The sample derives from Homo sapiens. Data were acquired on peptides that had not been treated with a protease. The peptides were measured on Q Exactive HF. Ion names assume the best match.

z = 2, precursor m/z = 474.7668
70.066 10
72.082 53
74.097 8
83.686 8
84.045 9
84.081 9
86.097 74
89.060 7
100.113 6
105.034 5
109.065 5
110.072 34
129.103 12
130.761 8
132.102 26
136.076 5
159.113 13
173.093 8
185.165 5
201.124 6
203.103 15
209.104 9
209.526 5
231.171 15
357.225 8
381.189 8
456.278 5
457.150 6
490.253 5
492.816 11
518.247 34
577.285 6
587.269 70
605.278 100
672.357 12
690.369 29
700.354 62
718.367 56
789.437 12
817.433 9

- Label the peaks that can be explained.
  72.082 [imm. V]; 86.097 [imm. L/I]; 110.072 [imm. H]; 132.102 [y1]; 173.093 [internal-AT]; 201.124 [internal-SL]; 209.104 [b2]; 231.171 [y2]; 381.189 [b4]; 490.253 [a5]; 518.247 [b5]; 577.285 [a6]; 587.269 [b6-H2O]; 605.278 [b6]; 690.369 [a7]; 700.354 [b7-H2O]; 718.367 [b7]; 789.437 [a8]; 817.433 [b8]

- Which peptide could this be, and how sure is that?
  HATAHSLVL (almost certain)

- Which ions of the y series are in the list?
  y1 and y2.